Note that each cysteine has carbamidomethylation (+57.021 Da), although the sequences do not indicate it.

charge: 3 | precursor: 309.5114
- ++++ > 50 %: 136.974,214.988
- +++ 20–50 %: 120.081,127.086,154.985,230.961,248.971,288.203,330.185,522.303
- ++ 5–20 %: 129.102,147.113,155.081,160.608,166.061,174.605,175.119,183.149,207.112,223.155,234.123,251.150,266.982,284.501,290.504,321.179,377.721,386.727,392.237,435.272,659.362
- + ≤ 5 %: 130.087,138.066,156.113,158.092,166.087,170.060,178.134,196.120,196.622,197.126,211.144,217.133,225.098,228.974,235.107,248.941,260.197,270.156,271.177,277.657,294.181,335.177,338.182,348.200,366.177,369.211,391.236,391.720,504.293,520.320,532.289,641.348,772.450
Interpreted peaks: y1 (175.119), y2 (288.203), y3 (435.272), y4 (522.303), y5 (659.362), y5++ (330.185), y6 (772.450), y6++ (386.727), y7+++ (290.504), b2 (155.081), y1-NH3 (158.092), y2-NH3 (271.177), y4-H2O (504.293), y5-H2O (641.348), y5-H2O++ (321.179), y6-H2O++ (377.721), a2 (127.086), LHS internal (338.182), PLH internal (348.200), F immonium (120.081)
Potential peptides: {"GPLHSFLR": 0.99}
Mods: none; Chemical formula: C43H67N13O10; Mass error: -1.1 ppm; Bond coverage: 7 of 7; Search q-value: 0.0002

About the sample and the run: Recorded for this sample: organism: Metallosphaera javensis and Candidatus Micrarchaeota ARM-1; material: whole cells; treatment: co-culture with symbiont ARM-1. The proteins had been digested by trypsin. Instrument = Orbitrap Exploris 480; fragmentation = HCD.